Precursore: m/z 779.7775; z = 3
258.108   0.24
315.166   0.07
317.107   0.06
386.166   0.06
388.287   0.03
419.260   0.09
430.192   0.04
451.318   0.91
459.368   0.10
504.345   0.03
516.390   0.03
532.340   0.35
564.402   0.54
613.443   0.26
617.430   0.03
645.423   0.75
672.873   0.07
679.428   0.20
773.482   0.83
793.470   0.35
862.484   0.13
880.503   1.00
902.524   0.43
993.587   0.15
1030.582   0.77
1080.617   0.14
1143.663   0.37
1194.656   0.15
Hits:
  [+304.2071]-NLLQEQLNSLSNDIK[+304.2071] 0.99
Chemical formula: C89[13C]14H175N23[15N]4O33
Calculated mass: 2336.3197 Da
Precursor error: -3.8 ppm
Bond coverage: 14 of 14
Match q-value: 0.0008
Source protein: WD repeat-containing protein 11 (WDR11, Q9BZH6)
Position in protein: 885-899
Organism: Homo sapiens
Measured neutral mass: 2336.311 Da
Residues whose order the peaks leave open: none
Assignments: 258.108 int(QE), 315.166 int(LNS), 317.107 int(SND), 386.166 int(QEQ), 419.260 b1, 430.192 int(LSND), 451.318 y1, 504.345 a2, 532.340 b2, 564.402 y2, 617.430 a3, 645.423 b3, 679.428 y3, 773.482 b4, 793.470 y4, 880.503 y5, 902.524 b5, 993.587 y6, 1030.582 b6, 1080.617 y7, 1143.663 b7, 1194.656 y8

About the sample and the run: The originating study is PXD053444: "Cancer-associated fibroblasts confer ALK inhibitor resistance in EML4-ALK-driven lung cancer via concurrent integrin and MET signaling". Sample from Homo sapiens. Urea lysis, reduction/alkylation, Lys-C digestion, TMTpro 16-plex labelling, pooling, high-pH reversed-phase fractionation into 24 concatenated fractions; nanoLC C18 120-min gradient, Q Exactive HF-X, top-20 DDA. Sample conditions: run type: fraction series; extract: whole proteome (no phospho-enrichment); tmt channels: vehicle (DMSO) or ALK inhibitor (AL1), monoculture or coculture with fibroblasts, 4 replicates each; fraction: 19.